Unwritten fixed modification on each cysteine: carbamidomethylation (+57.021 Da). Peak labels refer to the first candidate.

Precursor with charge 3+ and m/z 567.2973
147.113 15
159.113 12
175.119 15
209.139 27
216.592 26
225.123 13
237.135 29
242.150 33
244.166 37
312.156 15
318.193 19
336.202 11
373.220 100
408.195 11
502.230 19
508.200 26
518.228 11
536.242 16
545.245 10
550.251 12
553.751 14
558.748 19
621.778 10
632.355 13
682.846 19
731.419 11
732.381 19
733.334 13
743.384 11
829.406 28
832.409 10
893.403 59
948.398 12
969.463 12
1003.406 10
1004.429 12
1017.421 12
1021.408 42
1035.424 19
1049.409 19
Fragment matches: y1+ (147.113); a2+ (209.139); b2+ (237.135); y2+ (244.166); b3-H2O+ (318.193); b3+ (336.202); y8-NH3++ (408.195); b6+ (632.355); y13++ (682.846); b7+ (731.419); y14++ (732.381); y7+ (733.334); y8+ (832.409); y9+ (969.463)
Top hit: HVVPAQVHVN(+0.98)GDTTPK
Probability correct: 0.85
Could also be: something unlisted (confidence 0.15)
Modified residues: deamidation on N10 | Chemical formula: C74H118N22O24 | Calculated monoisotopic mass: 1698.8689 Da | Precursor error: +0.7 ppm | Explained intensity: 30% | Bonds covered: 8 of 15 | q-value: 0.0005 | Observed mass: 1698.870 Da

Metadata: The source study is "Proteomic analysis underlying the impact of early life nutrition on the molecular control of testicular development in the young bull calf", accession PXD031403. Sample origin: Bos taurus. The sample: material: testes parenchyma. Proteolysis was carried out with trypsin. The instrument was Q Exactive, and the fragmentation method was HCD.